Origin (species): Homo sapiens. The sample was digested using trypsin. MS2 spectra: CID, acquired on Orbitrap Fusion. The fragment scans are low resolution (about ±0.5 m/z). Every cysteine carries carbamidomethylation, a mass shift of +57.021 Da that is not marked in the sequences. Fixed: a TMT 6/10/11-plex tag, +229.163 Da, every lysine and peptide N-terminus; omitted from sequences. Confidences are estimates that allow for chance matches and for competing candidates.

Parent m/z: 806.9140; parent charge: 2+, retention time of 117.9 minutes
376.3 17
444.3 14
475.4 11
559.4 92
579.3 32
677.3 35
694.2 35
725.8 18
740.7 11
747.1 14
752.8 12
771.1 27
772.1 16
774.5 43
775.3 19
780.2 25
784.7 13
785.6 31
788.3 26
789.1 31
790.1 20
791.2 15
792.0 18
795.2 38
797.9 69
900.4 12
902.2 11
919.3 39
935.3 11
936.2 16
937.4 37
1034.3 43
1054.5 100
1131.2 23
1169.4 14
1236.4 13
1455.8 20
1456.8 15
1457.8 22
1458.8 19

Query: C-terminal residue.
That is arginine (R).

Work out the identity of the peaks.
{"y5+ or b3+": 579.3, "b4+": 694.2, "parent-H2O++": 797.9, "y8+": 919.3, "b6+": 935.3, "y9+": 1034.3, "y11+": 1236.4}

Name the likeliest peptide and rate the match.
FSDDQLVSMSVR
Chance of being right: 0.99